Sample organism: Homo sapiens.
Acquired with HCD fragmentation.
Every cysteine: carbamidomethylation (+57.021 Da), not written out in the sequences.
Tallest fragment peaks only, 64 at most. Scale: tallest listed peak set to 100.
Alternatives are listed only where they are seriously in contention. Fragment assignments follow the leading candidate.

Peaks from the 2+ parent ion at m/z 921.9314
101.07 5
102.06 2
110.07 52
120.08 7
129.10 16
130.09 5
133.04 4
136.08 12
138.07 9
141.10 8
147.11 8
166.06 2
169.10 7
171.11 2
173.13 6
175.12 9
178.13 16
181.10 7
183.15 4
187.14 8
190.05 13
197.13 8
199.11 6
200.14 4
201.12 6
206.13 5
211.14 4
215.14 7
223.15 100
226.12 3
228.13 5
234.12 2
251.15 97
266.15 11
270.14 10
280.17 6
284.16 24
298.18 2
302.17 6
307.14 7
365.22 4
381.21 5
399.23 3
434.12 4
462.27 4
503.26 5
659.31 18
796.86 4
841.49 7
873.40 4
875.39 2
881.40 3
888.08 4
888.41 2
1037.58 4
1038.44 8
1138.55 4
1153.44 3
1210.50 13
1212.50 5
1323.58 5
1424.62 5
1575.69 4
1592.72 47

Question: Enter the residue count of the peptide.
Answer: Its length is 16 residues.

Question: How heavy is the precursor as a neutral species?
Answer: The calculation (m/z − 1.00728) × 2 returns 1841.848 Da.

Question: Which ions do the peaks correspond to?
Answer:
175.12 y1+ +R
659.31 y5+
875.39 y7+ +TD
1038.44 y8+ +Y
1210.50 y10+ +GD
1323.58 y11+ +I
1424.62 y12+ +T
1592.72 y14+ +PA
796.86 y14++
251.15 b2+ +HL
1575.69 y14-NH3+
223.15 a2+
141.10 internal PA-CO
169.10 internal PA
171.11 internal IG
183.15 internal LP-CO
187.14 internal TI-CO
197.13 internal TI-H2O
211.14 internal LP
215.14 internal TI
270.14 internal PAT
110.07 Imm-H
120.08 Imm-F
136.08 Imm-Y

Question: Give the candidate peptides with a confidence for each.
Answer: HLPATIGDYTDFYSSR (0.99)

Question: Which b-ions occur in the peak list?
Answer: b2.

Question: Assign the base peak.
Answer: m/z 223.15 is a2+: the first 2 residues (HL), charge 1+, minus CO.